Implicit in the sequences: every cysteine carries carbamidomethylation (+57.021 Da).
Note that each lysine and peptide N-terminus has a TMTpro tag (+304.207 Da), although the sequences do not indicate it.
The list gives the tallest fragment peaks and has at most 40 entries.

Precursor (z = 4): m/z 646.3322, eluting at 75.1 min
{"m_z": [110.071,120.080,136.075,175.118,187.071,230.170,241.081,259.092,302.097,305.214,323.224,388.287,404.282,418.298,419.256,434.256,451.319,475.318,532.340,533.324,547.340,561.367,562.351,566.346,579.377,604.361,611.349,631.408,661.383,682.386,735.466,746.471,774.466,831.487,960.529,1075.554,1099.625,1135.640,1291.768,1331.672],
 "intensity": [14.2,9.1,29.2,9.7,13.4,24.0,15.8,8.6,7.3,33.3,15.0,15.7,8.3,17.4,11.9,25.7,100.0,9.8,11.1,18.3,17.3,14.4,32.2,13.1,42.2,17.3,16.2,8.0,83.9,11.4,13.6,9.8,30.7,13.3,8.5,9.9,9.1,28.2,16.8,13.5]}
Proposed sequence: ELGGLGEDANAEEEEGVQK
Match probability: 99%
Modified residues: only the fixed ones
Elemental formula: C96[13C]14H178N24[15N]4O42
Precursor error: -0.3 ppm
Bond coverage: 12 of 18
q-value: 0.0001
Species: Mus musculus
Measured neutral mass: 2581.300 Da
Explained peaks: 187.071 (GE internal); 241.081 (EE-H2O internal); 259.092 (EE internal); 302.097 (GED internal); 305.214 (whole tag); 434.256 (b_1); 451.319 (y_1); 547.340 (b_2); 561.367 (y_2-H2O); 562.351 (y_2-NH3); 579.377 (y_2); 604.361 (b_3); 661.383 (b_4); 735.466 (y_4); 746.471 (a_5); 774.466 (b_5); 831.487 (b_6); 960.529 (b_7); 1075.554 (b_8); 1331.672 (b_11)

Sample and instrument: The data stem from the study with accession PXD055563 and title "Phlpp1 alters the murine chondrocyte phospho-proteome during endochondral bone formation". Source species: Mus musculus. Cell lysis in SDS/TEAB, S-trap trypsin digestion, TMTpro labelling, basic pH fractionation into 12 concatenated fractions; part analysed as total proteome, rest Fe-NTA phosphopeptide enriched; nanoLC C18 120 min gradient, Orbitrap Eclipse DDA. The sample: material: chondrocytes; extract: total protein (unenriched); fraction: 10. The digestion used trypsin.